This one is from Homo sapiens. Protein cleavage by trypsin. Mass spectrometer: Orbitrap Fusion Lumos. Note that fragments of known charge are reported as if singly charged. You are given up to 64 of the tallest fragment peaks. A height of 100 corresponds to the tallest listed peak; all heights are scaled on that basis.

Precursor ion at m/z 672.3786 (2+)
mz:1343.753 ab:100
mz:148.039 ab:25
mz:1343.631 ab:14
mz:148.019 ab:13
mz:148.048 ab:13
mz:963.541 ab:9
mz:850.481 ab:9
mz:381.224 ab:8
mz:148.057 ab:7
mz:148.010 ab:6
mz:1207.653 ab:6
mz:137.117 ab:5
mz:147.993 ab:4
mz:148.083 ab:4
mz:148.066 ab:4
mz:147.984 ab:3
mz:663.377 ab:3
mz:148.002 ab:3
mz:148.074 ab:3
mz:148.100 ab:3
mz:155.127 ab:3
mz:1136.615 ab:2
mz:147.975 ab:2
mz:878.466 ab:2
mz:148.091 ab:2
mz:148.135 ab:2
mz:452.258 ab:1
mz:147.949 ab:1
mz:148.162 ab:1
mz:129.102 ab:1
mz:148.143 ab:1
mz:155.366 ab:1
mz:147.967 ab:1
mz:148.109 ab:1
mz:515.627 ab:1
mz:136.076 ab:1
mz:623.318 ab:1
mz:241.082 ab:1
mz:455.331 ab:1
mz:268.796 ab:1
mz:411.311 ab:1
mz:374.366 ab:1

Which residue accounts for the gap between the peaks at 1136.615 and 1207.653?
A gap of 71.038 fits alanine (A), residue mass 71.037.

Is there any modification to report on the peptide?
Reportable modification: yes; a heavy SILAC label on K1 and a heavy SILAC label on K13.

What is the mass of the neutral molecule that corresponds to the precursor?
Take the m/z, subtract 1.00728, multiply what remains by 2, and you get 1342.743 Da.

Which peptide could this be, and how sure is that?
K[+8.0142]AASQPTSLAPEK[+8.0142]
Probability: 0.99
Also possible: nothing close

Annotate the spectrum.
[(1343.753, "p"), (963.541, "b10"), (850.481, "y8"), (381.224, "y3"), (1207.653, "y12"), (137.117, "y1-H2O"), (663.377, "p-H2O²⁺"), (155.127, "y1"), (1136.615, "y11"), (452.258, "y4")]

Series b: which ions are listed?
b10.